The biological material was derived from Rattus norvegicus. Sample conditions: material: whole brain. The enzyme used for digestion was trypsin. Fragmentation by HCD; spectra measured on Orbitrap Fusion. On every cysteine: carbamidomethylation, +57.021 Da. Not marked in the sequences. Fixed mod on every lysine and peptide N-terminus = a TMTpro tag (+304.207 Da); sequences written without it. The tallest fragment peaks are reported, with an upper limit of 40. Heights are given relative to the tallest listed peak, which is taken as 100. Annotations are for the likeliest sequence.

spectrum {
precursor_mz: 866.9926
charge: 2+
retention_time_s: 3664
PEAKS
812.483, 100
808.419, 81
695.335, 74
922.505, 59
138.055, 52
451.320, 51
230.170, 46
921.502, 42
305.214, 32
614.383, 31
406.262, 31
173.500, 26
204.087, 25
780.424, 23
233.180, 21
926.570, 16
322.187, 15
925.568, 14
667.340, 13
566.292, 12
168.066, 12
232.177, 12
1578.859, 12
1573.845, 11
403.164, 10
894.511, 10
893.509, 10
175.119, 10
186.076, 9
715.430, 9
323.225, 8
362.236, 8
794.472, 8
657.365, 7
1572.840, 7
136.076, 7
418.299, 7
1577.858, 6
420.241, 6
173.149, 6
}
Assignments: 136.08 immonium Y | 305.21 intact tag | 403.16 CEL internal | 406.26 b1 | 451.32 y1 | 566.29 b2 | 614.38 y2 | 667.34 a3 | 695.34 b3 | 715.43 y3 | 780.42 a4 | 794.47 y4-H2O | 808.42 b4 | 812.48 y4 | 893.51 a5 | 894.51 a5 13C | 921.50 b5 | 925.57 y5 | 926.57 y5 13C
Best match: TCELLPTYK [0.99]
Mods: only the fixed ones | Formula: C66[13C]14H131N13[15N]4O22S | Matched intensity: 61% | Backbone bonds with an ion: 8 of 8 | Measured neutral mass: 1731.971 Da | Order not shown by the fragments: none